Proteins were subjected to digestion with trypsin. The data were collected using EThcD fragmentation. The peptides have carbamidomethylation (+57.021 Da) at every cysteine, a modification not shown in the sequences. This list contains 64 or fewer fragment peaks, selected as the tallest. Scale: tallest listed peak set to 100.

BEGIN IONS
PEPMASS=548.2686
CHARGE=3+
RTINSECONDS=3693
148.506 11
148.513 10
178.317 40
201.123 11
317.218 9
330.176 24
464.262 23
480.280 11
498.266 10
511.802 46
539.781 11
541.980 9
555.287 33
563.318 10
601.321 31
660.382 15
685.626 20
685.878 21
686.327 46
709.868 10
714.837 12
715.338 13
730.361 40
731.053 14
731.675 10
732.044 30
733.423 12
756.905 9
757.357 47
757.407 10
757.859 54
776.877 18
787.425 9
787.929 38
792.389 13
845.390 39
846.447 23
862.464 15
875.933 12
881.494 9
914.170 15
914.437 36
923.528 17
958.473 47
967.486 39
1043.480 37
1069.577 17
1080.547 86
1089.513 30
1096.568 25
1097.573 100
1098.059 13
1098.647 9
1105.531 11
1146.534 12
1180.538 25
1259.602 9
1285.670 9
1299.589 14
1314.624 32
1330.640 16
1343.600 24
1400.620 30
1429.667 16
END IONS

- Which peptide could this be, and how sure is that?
  TPNAPGMLDEHYGLK [almost certain, 99%]

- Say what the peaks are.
  y3+ = 317.218 | c3+ = 330.176 | z4+ = 464.262 | y4+ = 480.280 | c5+ = 498.266 | c6+ = 555.287 | z5+ = 601.321 | c7+ = 686.327 | z13++ = 714.837 | z13++ isotope = 715.338 | z6+ = 730.361 | c14++ = 757.357 | c14++ isotope = 757.859 | z7+ = 845.390 | c9+ = 914.437 | z8+ = 958.473 | c10+ = 1043.480 | z9+ = 1089.513 | y9+ = 1105.531 | z10+ = 1146.534 | c11+ = 1180.538 | y11+ = 1259.602 | z12+ = 1314.624 | y12+ = 1330.640 | c12+ = 1343.600 | c13+ = 1400.620 | z13+H+ = 1429.667